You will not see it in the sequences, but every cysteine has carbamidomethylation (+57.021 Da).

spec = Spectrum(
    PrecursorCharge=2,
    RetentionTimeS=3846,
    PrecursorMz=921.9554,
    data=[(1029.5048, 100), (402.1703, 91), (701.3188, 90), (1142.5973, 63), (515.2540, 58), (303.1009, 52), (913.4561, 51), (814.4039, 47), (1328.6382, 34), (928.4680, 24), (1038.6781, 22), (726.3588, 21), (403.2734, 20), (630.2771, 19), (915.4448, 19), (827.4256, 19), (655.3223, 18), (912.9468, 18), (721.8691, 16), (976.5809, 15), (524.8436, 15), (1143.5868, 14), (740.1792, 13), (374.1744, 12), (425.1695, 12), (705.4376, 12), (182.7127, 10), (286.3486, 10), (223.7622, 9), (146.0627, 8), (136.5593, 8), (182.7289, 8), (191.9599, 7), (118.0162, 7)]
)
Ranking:
1. [Acetyl]-MEVIDAITTTAQSHQR (firm)
Mods: acetylation on the N-terminus; Elemental formula: C76H127N23O28S; Calculated mass: 1841.8942 Da; Precursor mass error: +1.1 ppm; Intensity explained: 79%; Cleavages seen: 10 of 15; Source protein: ATP-dependent 6-phosphofructokinase, liver type (PFKL, P17858); Taxon: Homo sapiens; Observed mass: 1841.896 Da; Residues the ladder does not order: M1-E2, Q12-R16
Fragment annotation: {"1029.50": "y9", "402.17": "b3", "701.32": "b6", "1142.60": "y10", "515.25": "b4", "303.10": "b2", "913.46": "precursor-NH3++", "814.40": "b7", "1328.64": "y12", "928.47": "y8", "726.36": "y6", "630.28": "b5", "915.44": "b8", "827.43": "y7", "655.32": "y5", "912.95": "precursor-H2O++", "374.17": "a3", "146.06": "a1"}

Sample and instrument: Source organism: Homo sapiens. Fragmentation = HCD.